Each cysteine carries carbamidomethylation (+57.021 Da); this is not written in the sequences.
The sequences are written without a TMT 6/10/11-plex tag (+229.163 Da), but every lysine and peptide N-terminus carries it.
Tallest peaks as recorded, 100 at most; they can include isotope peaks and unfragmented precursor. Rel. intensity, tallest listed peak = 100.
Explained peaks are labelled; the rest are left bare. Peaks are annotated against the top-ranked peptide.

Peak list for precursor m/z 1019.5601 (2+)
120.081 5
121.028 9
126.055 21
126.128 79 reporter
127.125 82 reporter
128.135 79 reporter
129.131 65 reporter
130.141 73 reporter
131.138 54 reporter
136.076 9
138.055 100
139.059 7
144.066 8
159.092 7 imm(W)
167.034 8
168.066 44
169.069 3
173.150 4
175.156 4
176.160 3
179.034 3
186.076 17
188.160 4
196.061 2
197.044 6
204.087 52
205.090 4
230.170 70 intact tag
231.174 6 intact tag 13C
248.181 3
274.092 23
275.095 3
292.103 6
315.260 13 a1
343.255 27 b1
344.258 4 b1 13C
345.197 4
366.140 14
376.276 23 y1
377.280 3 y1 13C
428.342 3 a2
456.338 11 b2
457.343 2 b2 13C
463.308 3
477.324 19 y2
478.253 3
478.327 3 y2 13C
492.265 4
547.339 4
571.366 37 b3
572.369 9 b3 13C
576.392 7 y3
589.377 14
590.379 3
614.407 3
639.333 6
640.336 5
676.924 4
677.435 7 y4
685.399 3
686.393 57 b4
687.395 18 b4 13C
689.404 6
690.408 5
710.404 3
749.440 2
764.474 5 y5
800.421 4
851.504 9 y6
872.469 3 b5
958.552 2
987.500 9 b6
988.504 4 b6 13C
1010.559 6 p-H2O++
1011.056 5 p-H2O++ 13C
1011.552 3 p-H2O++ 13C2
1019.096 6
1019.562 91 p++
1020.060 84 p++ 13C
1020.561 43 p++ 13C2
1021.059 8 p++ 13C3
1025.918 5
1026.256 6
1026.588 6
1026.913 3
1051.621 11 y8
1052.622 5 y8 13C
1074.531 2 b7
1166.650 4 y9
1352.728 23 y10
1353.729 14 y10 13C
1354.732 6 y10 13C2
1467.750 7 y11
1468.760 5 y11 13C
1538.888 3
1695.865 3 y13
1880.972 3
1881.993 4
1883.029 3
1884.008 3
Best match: LLDN[Deamidated]WDSLSSTVTK
Assignment confidence: very strong
Mods: deamidation on N4; Intensity explained: 70%; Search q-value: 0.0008; Taxon: Canis lupus; Observed mass: 2037.106 Da; Stretches of unproven order: none

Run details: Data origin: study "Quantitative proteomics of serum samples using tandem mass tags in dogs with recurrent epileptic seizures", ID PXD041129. This sample is of Canis lupus origin. The sample: material: serum. The protein sample was treated with trypsin for digestion. Instrument: Q Exactive.